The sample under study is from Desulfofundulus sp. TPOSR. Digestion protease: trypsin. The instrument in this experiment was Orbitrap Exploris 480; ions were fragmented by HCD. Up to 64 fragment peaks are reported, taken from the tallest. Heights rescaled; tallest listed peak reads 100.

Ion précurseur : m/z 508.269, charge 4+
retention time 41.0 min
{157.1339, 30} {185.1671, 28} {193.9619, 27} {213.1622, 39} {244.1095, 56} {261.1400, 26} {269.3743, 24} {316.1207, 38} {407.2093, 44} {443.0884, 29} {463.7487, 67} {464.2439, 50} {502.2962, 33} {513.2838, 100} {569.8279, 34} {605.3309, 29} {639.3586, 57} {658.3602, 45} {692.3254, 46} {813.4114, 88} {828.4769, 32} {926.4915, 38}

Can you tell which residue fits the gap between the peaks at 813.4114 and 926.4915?
That is a gap of 113.0801, so it matches leucine or isoleucine (L/I) (residue mass 113.0841).

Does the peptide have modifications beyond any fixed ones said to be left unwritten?
Yes, the peptide bears propionamide on C12.

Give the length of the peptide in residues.
Residue count: 17.

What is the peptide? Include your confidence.
#1 KGDYIDEAIVLC(pam)HDVLR | very high

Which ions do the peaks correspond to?
185.1671 [internal IV-CO] | 213.1622 [internal IV] | 407.2093 [y6^2] | 463.7487 [y7^2] | 502.2962 [y4] | 513.2838 [y8^2] | 569.8279 [y9^2] | 605.3309 [y10^2] | 639.3586 [y5] | 692.3254 [b6] | 813.4114 [y6] | 926.4915 [y7]